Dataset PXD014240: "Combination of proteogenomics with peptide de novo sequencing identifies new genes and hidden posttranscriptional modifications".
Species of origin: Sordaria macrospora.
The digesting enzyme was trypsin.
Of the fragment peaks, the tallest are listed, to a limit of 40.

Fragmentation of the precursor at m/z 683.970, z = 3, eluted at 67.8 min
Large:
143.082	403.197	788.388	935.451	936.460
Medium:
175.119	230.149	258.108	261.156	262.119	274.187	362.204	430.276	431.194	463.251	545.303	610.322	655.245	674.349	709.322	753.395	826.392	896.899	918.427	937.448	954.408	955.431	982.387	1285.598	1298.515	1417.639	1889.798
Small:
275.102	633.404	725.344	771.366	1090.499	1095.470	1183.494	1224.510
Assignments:
* 261.156 = y2
* 362.204 = y3
* 463.251 = y4
* 610.322 = y5
* 725.344 = y6
* 826.392 = y7
* 955.431 = y8
* 1417.639 = y12
* 709.322 = y12++
* 896.899 = y16++
* 954.408 = y17++
* 143.082 = b2
* 258.108 = b3
* 982.387 = b10
* 1095.470 = b11
* 1224.510 = b12
* 1889.798 = y17-H2O
* 262.119 = int GGF
Top hit: AADGGFNPTELETDFTTKN with a sodium ion in place of a proton (+21.982 Da); the site is not settled (good, 90%)
From protein: DUF7871 domain-containing protein (SMACR_00721, A0A8S9A3T3)
Residues: 94-112
Organism: Sordaria macrospora
Precursor neutral mass: 2048.888 Da